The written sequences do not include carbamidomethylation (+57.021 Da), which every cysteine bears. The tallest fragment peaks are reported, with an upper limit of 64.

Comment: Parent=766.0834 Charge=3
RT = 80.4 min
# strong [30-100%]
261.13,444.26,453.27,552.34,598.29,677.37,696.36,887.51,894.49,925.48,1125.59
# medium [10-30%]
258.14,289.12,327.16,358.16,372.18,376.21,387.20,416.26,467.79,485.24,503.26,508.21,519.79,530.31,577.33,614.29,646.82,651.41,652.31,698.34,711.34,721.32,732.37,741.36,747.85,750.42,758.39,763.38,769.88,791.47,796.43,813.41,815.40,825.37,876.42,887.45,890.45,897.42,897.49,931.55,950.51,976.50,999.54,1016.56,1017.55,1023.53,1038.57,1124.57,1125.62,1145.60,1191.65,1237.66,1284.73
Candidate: AVLDLFHEIIEEPLFNQLR (firm)
Modifications: none; Molecular formula: C107H166N26O30; Mass error: +0.9 ppm; Matched intensity: 33%; Backbone bonds with an ion: 9 of 18; Neutral mass: 2295.228 Da; Order not fixed by the main ion series: A1-H7, P13-L14, Q17-R19
Peaks accounted for:
IEE internal 372.18
y3 416.26
y7 2+ 444.26
b9 2+ 519.79
y4 530.31
y5 677.37
b12-H2O 2+ 696.36
b7 796.43
y7 887.51
a8 897.49
b8 925.48
y8-NH3 999.54
y8 1016.56
b9 1038.57
y9 1145.60

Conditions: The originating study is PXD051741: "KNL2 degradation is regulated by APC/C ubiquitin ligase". The sample originates from Arabidopsis thaliana. Recorded for this sample: extract: IgG bead affinity purification, in-gel tryptic digest. Protein digestion was performed with trypsin. Instrument = maXis.